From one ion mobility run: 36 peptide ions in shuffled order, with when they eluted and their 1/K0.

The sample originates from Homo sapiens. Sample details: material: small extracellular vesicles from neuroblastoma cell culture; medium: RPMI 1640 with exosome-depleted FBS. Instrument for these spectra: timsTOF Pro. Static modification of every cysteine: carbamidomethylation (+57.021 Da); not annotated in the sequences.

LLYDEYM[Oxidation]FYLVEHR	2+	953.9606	42.0	1.166
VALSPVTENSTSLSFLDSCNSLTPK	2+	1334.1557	46.2	1.326
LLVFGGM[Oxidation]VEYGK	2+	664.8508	36.1	0.993
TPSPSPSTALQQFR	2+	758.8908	29.9	1.016
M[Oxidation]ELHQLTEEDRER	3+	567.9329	11.8	0.835
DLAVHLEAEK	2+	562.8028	21.8	0.892
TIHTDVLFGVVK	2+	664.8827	34.1	0.983
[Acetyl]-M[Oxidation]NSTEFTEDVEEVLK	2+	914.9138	51.3	1.170
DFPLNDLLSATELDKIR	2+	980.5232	54.5	1.232
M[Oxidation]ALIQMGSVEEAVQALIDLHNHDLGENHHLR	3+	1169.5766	51.9	1.240
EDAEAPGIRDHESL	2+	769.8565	18.9	1.033
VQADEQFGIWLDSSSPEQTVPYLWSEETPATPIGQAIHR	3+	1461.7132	55.7	1.183
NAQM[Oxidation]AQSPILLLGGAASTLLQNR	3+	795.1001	57.2	1.058
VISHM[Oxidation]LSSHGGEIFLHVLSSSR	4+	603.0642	31.8	0.898
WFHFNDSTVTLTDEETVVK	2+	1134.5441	41.3	1.233
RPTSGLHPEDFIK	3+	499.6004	22.5	0.855
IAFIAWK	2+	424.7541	37.5	0.749
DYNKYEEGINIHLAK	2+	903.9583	26.3	1.104
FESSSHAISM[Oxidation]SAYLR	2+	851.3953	20.6	1.094
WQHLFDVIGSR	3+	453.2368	35.8	0.765
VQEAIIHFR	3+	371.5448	23.0	0.737
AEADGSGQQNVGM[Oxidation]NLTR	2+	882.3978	14.7	1.047
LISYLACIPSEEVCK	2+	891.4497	40.1	1.112
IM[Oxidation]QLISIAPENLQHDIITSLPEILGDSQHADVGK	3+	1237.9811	56.9	1.388
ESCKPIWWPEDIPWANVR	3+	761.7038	50.7	0.931
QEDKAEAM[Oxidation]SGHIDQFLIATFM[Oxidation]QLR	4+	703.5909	49.0	0.967
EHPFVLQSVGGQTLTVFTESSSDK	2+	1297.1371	43.4	1.306
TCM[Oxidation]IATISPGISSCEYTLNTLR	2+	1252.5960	41.2	1.263
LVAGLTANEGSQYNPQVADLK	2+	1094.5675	33.6	1.206
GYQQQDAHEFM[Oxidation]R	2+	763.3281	11.9	1.024
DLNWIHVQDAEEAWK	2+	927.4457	41.5	1.143
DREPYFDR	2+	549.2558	14.9	0.858
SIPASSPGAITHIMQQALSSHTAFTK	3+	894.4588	44.7	1.114
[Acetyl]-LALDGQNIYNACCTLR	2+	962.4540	39.3	1.133
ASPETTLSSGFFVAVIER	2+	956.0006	51.6	1.167
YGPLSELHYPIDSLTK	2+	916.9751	40.5	1.136